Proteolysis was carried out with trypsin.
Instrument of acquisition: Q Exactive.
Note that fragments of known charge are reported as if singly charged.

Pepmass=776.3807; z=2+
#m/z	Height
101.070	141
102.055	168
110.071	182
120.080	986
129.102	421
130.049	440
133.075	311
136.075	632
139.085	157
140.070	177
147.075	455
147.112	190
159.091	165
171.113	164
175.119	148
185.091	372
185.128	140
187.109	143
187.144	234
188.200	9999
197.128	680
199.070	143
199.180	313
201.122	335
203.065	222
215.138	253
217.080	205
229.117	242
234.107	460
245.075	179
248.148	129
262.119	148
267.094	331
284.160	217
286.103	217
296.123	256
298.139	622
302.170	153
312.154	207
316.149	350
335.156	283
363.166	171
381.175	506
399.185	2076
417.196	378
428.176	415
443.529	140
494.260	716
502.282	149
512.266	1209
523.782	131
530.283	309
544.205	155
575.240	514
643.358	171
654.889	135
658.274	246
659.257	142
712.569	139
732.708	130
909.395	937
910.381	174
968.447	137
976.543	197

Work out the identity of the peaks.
{"b4-H2O+": 399.19, "b5-H2O+": 512.27, "imm F": 120.08, "y8+": 909.40, "b3-H2O+": 298.14, "int. PSENF": 575.24, "y2+": 234.11, "y1+": 147.08, "y1-NH3+": 130.05, "int. PSEN": 428.18, "b4+": 417.20, "b3+": 316.15, "b5+": 530.28, "y3+": 335.16, "b2+": 203.07, "int. SIT-H2O": 284.16, "y2-NH3+": 217.08, "int. NFT": 363.17, "b6+": 643.36, "imm E": 102.06, "int. SIT": 302.17, "a5+": 502.28, "imm Q": 101.07}

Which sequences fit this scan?
DSITLIPSENFTSQ
Conf.: 99%
Next best: none close

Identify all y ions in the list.
y1, y2, y3 and y8.

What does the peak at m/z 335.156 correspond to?
That's y3+ at m/z 335.156, in other words the last 3 residues (TSQ), charge 1+.

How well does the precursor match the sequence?
From the calculated m/z, 776.3805, an error of +0.3 ppm follows.